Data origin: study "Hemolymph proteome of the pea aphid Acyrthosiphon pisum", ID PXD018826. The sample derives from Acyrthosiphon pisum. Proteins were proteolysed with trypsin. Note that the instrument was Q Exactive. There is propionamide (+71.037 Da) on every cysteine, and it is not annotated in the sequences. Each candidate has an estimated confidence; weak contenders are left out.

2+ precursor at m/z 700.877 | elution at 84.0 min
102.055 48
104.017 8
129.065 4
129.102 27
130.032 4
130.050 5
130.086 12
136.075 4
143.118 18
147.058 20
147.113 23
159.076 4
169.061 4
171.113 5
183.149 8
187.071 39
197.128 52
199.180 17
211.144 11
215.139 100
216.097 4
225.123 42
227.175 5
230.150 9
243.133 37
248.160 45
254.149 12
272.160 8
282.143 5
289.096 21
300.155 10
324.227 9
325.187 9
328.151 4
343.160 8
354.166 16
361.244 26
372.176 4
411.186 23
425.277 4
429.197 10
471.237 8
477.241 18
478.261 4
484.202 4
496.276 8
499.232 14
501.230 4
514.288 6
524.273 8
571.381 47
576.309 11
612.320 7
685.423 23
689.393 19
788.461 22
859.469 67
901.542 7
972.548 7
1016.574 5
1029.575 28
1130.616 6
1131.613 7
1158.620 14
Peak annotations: y1 at 147.113, y2 at 248.160, y3 at 361.244, y5 at 571.381, y6 at 685.423, y7 at 859.469, y8 at 972.548, y9 at 1029.575, y10 at 1158.620, b2 at 243.133, b3 at 372.176, b4 at 429.197, y1-H2O at 129.102, y1-NH3 at 130.086, y2-H2O at 230.150, b2-H2O at 225.123, b3-H2O at 354.166, b4-H2O at 411.186, b5-H2O at 524.273, a1 at 102.055, a2 at 215.139, internal GI-CO at 143.118, internal EG-CO at 159.076, internal EG-H2O at 169.061, internal GI at 171.113, internal PI-CO at 183.149, internal EG at 187.071, internal II-CO at 199.180, internal PI at 211.144, internal II at 227.175, internal LEG-H2O at 282.143, internal CN at 289.096, internal LEG at 300.155, internal PII at 324.227, internal NPI at 325.187, internal PIIT at 425.277, internal ICNP at 499.232
Assignment: ELEGICNPIITK
Confidence: 0.99
Modified residues: only the fixed ones
Theoretical neutral mass: 1399.7381 Da
Explained intensity: 75%
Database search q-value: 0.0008
Measured neutral mass: 1399.739 Da
Order taken from the database: E1-L2, P8-I9